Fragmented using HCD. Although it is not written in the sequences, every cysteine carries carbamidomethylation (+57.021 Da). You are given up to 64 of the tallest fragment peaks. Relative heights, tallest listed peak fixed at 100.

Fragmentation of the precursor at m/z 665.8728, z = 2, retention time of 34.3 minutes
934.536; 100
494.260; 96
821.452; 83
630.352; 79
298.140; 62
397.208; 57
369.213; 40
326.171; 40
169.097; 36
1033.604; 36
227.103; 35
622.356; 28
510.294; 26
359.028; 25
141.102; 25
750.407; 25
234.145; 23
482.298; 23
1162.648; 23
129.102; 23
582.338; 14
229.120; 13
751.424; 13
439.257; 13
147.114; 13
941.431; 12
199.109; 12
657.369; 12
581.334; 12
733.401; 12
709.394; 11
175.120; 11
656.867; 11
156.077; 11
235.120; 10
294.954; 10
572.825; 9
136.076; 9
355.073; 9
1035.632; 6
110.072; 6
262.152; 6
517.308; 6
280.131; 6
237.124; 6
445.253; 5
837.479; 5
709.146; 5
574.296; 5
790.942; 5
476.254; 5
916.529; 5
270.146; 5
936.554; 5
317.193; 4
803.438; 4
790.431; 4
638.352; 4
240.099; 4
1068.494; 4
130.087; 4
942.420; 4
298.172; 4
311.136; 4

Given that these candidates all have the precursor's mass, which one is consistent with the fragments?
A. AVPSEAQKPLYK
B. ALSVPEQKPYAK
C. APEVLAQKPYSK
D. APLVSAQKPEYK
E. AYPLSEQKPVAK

It is C, APEVLAQKPYSK. Matches (b and y ions) = 2 for A, 2 for B, 18 for C, 4 for D and 2 for E.

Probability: 99%
Peak assignments: 129.102 y1-H2O; 130.087 y1-NH3; 136.076 immonium Y; 141.102 a2; 147.114 y1; 169.097 b2; 199.109 internal PE-CO; 227.103 internal PE; 229.120 internal EV; 234.145 y2; 270.146 a3; 280.131 b3-H2O; 298.140 b3; 326.171 internal PEV; 369.213 a4; 397.208 b4; 439.257 internal PEVL; 476.254 y4-H2O; 482.298 a5; 494.260 y4; 510.294 b5; 517.308 y9 2+; 572.825 y10-H2O 2+; 581.334 b6; 622.356 y5; 630.352 y11 2+; 638.352 internal PEVLAQ; 656.867 parent-H2O 2+; 657.369 parent-H2O 2+ isotope; 709.394 b7; 750.407 y6; 803.438 y7-H2O; 821.452 y7; 837.479 b8; 916.529 b9-H2O; 934.536 b9; 1033.604 y9; 1162.648 y10